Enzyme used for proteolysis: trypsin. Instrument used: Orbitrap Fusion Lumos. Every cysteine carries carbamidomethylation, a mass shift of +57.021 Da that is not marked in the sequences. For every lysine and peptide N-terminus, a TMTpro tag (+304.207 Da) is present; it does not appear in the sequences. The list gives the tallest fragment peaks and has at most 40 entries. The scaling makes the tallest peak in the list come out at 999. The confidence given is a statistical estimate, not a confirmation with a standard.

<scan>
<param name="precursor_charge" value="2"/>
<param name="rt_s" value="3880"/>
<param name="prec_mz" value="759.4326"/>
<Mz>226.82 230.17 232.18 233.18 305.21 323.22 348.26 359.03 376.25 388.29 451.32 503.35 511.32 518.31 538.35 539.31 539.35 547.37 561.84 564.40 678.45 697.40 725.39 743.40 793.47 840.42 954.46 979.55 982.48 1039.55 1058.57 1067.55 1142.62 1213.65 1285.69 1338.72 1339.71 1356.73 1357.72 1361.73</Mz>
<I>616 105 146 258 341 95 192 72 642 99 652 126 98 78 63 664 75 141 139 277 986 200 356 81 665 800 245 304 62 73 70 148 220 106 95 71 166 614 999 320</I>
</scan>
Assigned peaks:
y3: 678.45
b4: 840.42
y4: 793.47
b2: 539.31
y1: 451.32
b1: 376.25
b3: 725.39
cleaved tag: 305.21
y5: 979.55
y2: 564.40
b5: 954.46
y6: 1142.62
a3: 697.40
a1: 348.26
b6: 1067.55
a2: 511.32
a6: 1039.55
Best candidate: AYWN(+0.98)NLK 99%
Mods: deamidation on N4
Elemental formula: C59[13C]14H110N12[15N]4O18
Calculated mass: 1516.8535 Da
Matched intensity: 60%
Bond coverage: 6 of 6
Neutral mass: 1516.851 Da
Residues whose order the peaks leave open: none